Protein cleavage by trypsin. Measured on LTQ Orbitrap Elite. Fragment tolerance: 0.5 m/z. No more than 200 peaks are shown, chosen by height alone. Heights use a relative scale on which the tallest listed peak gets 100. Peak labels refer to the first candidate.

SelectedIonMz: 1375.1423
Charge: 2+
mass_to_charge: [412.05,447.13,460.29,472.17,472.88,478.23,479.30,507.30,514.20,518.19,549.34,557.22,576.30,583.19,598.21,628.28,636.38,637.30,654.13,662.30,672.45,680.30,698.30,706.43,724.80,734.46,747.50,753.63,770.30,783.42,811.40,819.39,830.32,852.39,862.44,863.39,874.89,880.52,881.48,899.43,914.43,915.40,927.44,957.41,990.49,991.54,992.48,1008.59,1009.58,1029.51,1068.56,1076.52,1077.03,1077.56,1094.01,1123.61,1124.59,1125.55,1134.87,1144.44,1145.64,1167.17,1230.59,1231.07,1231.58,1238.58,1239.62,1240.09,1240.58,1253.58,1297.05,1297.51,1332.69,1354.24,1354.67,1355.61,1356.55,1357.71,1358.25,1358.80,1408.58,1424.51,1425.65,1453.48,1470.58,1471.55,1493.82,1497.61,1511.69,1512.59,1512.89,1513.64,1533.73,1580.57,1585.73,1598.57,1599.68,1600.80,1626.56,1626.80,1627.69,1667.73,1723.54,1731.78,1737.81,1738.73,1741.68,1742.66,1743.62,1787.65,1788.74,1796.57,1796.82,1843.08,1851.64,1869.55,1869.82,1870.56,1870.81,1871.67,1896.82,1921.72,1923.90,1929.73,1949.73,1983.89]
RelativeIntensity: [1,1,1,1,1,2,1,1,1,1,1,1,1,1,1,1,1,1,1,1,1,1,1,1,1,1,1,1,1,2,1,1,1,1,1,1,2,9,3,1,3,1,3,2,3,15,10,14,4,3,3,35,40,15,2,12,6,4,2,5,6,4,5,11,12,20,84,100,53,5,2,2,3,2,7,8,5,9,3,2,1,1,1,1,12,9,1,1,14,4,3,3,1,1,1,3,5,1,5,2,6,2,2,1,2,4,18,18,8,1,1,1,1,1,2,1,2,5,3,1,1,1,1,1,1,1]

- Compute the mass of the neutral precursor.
  2748.270 Da, which is the difference m/z − 1.00728 multiplied by 2.

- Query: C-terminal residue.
  It is lysine (K).

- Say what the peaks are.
  478.23 [y4], 880.52 [y8], 881.48 [y8 iso1], 990.49 [y9-H2O], 991.54 [y9-NH3], 992.48 [y9-NH3 iso1], 1008.59 [y9], 1009.58 [y9 iso1], 1076.52 [y20++], 1123.61 [y10], 1124.59 [y10 iso1], 1230.59 [y23-H2O++], 1238.58 [y11 or b12], 1239.62 [y23++], 1511.69 [y14 or b15], 1626.56 [b16], 1667.73 [y15], 1741.68 [b17], 1742.66 [b17 iso1], 1869.82 [b18]

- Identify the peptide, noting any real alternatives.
  GVDPNDGAQVERSADDDQPFSALAFK
Chance of being right: 99%

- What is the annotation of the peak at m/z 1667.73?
  m/z 1667.73 is y15: the last 15 residues (RSADDDQPFSALAFK), charge 1+.

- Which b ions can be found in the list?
  b16, b17 and b18.

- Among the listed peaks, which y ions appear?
  y4, y8, y9, y10, y15, y20 and y23.